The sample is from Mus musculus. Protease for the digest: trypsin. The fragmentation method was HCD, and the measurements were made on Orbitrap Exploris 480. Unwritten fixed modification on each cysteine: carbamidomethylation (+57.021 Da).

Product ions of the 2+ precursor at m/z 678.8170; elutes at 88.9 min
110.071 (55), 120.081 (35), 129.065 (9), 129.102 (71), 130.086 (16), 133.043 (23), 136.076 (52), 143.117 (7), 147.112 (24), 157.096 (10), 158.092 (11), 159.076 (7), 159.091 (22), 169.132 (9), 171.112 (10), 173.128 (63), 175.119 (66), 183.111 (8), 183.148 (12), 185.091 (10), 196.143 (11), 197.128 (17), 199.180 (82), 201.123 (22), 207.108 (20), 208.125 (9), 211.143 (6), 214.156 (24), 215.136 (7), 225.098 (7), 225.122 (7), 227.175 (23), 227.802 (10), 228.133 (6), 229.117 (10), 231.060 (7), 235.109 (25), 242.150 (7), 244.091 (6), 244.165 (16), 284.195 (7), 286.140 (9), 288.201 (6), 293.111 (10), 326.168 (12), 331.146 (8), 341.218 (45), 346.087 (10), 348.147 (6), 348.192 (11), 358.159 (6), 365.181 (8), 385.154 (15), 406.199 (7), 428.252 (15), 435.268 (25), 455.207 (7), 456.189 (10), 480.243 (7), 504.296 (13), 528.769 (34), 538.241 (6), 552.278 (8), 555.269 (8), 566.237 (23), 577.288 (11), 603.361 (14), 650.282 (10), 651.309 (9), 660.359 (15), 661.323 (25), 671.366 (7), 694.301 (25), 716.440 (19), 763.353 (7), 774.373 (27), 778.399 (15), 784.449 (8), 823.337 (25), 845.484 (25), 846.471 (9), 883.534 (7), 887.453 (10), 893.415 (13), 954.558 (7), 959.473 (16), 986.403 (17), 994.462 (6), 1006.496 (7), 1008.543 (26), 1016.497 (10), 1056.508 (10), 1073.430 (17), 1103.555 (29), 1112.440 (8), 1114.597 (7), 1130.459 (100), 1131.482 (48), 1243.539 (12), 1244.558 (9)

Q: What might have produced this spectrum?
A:
1. LLGSYEQMMER, almost certain

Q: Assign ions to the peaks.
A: [(136.076, "imm Y"), (158.092, "y1-NH3+"), (175.119, "y1+"), (199.180, "a2+"), (227.175, "b2+"), (284.195, "b3+"), (566.237, "y4+"), (694.301, "y5+"), (774.373, "b7-NH3+"), (823.337, "y6+"), (986.403, "y7+"), (1073.430, "y8+"), (1112.440, "y9-H2O+"), (1130.459, "y9+"), (1243.539, "y10+")]

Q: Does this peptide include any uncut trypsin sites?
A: None.

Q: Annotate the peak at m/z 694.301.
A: m/z 694.301 is labelled y5+, which refers to the last 5 residues (QMMER), charge 1+.

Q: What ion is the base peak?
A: That peak, m/z 1130.459, is y9+: the last 9 residues (GSYEQMMER), charge 1+.